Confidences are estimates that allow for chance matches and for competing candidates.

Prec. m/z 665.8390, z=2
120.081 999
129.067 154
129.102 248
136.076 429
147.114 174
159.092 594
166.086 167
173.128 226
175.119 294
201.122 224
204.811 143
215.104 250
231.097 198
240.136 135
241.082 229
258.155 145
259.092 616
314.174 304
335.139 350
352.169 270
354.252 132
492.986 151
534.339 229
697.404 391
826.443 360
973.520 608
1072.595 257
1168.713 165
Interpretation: EEVFEYIVFR (99%)
PTMs: none
Precursor mass error: +2.2 ppm
Explained intensity: 55%
Bonds covered: 6 of 9
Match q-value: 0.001
Precursor neutral mass: 1329.663 Da
Stretches of unproven order: I7-F9
Peak identities:
- y1, 175.119
- y4, 534.339
- y5, 697.404
- y6, 826.443
- y7, 973.520
- y8, 1072.595
- b2, 259.092
- b2-H2O, 241.082
- a2, 231.097
- imm. F, 120.081
- imm. Y, 136.076

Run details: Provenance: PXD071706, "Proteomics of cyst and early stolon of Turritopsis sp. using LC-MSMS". Recorded for this sample: organism: Turritopsis sp; material: cyst; treatment: mechanical injury. Digestion: trypsin. Fragmentation was carried out by HCD, with LTQ Orbitrap as the instrument.